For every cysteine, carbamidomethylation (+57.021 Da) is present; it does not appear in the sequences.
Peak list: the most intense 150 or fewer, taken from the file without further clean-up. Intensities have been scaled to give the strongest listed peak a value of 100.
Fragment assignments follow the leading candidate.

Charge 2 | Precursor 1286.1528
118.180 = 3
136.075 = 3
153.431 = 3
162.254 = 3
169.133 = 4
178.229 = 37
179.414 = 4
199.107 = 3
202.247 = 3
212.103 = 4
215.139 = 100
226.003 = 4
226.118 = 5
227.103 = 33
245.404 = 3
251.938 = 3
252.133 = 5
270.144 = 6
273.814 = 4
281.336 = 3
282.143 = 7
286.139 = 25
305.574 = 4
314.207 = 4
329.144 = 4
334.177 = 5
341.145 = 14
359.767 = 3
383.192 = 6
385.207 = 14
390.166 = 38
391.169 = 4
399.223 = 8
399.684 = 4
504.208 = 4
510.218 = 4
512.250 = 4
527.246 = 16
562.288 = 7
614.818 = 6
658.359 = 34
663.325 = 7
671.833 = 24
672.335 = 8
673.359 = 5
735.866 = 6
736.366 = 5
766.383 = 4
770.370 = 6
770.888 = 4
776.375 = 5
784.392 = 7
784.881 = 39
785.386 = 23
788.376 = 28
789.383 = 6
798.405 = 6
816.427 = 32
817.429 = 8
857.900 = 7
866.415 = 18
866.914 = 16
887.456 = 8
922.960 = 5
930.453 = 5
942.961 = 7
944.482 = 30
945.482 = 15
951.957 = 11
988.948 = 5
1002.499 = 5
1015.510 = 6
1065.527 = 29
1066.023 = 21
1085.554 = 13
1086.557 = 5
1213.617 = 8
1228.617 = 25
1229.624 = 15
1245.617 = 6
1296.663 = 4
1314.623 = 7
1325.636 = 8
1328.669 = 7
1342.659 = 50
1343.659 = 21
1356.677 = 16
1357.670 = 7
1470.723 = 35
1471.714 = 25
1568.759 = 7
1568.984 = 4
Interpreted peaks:
  136.075 immonium Y
  215.139 y_2
  226.118 b_3
  252.133 PTA-H2O internal
  270.144 PTA internal
  282.143 PPS internal
  286.139 PST internal
  314.207 y_3
  329.144 AE[Methyl]N internal
  334.177 YLG internal
  341.145 NPE internal
  383.192 PPST internal
  385.207 GLDV internal
  390.166 PEY internal
  391.169 PEY internal 13C
  399.223 LGLD internal
  504.208 NPEY internal
  527.246 PTAE[Methyl]N internal
  658.359 PPSTFK internal
  673.359 PEYLGL internal
  735.866 b_15++
  736.366 b_15++ 13C
  784.392 b_16++
  930.453 b_18++
  944.482 b_10
  945.482 b_10 13C
  1213.617 b_13
  1356.677 b_14
  1357.670 b_14 13C
  1470.723 b_15
  1471.714 b_15 13C
Call: GAPPSTFKGTPTAE[Methyl]NPEYLGLDVPV
Conf.: 25%

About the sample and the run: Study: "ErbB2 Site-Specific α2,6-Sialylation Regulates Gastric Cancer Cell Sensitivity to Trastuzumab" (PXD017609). The sample analysed here came from Homo sapiens. Digestion of the proteins employed trypsin. Data were collected with HCD fragmentation on Orbitrap Fusion.